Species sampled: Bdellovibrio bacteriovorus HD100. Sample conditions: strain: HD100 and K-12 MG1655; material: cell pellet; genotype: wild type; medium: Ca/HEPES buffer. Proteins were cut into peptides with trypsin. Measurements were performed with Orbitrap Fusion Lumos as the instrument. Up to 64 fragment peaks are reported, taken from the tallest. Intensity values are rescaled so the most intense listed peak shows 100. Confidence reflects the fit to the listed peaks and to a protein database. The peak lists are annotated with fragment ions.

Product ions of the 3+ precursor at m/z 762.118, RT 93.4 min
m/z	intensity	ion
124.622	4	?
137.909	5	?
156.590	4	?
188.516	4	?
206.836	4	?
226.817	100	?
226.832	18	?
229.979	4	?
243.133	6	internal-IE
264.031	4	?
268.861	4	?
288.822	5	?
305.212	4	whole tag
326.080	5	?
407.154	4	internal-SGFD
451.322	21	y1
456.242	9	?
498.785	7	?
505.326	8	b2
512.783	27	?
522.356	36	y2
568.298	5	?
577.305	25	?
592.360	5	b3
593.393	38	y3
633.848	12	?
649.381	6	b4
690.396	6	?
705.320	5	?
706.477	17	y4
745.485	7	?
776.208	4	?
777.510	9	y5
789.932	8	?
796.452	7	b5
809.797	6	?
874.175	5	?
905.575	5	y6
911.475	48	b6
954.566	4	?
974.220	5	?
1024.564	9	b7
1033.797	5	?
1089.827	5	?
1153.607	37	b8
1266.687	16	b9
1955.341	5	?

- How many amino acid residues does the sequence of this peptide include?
  It contains 16 residues.

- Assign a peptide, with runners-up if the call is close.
  [+304.2071]-SISGFDIEIIQAIAAK[+304.2071]
Confidence: 99%